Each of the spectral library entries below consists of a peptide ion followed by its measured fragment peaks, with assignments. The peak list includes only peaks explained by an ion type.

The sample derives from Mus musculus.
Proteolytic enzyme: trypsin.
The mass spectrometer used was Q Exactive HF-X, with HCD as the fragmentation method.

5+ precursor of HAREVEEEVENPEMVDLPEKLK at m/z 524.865
307.70 19 y5^2, 426.20 23 b7^2, 490.73 100 b8^2, 517.34 16 y4, 540.26 35 b9^2, 604.78 30 b10^2
614.39 51 y5, 649.85 17 y11^2, 722.35 9 b6, 727.48 12 y6, 842.50 21 y7, 851.40 12 b7
980.44 37 b8, 1072.61 7 y9, 1079.51 7 b9, 1183.63 3 y10-H2O, 1201.64 3 y10, 1208.56 5 b10
Confidence in the match: 99%

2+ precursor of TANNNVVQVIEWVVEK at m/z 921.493
129.10 100 y1-H2O, 147.11 26 y1, 159.09 25 immonium W, 258.14 23 y2-H2O, 327.20 10 internal VVQ, 341.22 12 internal QVI
375.22 23 y3, 442.20 10 internal NNNV, 474.30 10 y4, 498.19 21 b5-NH3, 515.22 9 b5, 597.25 22 b6-NH3
614.29 15 b6, 696.32 10 b7-NH3, 789.41 16 y6, 902.50 26 y7, 1001.56 22 y8, 1112.59 17 y9-NH3
1129.61 38 y9, 1228.70 71 y10
Confidence in the match: 99%

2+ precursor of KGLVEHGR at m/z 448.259
72.08 11 immonium V, 84.08 100 immonium K-NH3, 86.10 13 immonium L/I, 101.11 10 a1, 169.10 8 b2-NH3, 175.12 13 y1
215.11 6 y2-NH3, 232.14 7 y2, 282.18 6 b3-NH3, 299.21 5 b3, 369.20 23 y3, 439.74 23 parent-NH3^2
498.24 24 y4, 597.31 21 y5, 710.40 12 y6, 750.40 2 y7-NH3, 767.42 42 y7
Confidence in the match: 99%

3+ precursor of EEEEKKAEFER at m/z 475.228
102.06 75 a1, 175.12 100 y1, 231.10 38 a2, 241.08 57 b2-H2O, 259.09 20 b2, 304.16 21 y2
390.21 16 y6^2, 451.23 49 y3, 469.22 92 parent-H2O^3, 518.77 18 y8^2, 574.29 31 y9-H2O^2, 580.27 47 y4
583.30 27 y9^2, 651.31 55 y5, 779.40 20 y6
Confidence in the match: 99%